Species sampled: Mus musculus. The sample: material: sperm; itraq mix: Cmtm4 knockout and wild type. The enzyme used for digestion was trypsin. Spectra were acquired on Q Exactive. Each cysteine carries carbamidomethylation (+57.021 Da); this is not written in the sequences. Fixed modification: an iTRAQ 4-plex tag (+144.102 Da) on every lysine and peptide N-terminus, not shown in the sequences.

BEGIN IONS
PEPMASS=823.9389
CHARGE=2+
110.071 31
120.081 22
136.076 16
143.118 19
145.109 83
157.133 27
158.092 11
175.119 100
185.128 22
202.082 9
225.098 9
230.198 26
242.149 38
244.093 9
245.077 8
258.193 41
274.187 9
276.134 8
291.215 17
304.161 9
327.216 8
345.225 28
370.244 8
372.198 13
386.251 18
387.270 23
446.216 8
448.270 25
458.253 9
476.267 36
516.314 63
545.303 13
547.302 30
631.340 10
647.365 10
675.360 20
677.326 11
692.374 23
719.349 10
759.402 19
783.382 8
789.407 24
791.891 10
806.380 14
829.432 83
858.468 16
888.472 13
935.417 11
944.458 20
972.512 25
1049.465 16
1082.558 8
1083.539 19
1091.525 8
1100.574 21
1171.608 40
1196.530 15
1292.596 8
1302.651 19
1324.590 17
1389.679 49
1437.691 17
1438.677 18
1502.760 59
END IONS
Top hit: LSMAQNVQDELVR
Chance of being right: 99%
Also possible: none
Elemental formula: C66[13C]3H119N20[15N]O23S | Precursor error: +3.2 ppm | Bonds covered: 12 of 12 | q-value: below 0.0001 | From protein: Predicted gene, 61592 (Gm61592, A0ABA7IW14) | Taxon: Mus musculus | Residues the ladder does not order: none
Marked peaks: y1 (175.119), y2 (274.187), y3 (387.270), y4 (516.314), y5 (631.340), y6 (759.402), y7 (858.468), y8 (972.512), y9 (1100.574), y10 (1171.608), y11 (1302.651), y12 (1389.679), b1 (258.193), b2 (345.225), b3 (476.267), b4 (547.302), b5 (675.360), b6 (789.407), b7 (888.472), y1-NH3 (158.092), y3-NH3 (370.244), y9-H2O (1082.558), y9-NH3 (1083.539), b2-H2O (327.216), b3-H2O (458.253), a1 (230.198), a3 (448.270), a5 (647.365), internal-QD (244.093), internal-DE (245.077), cleaved tag (145.109)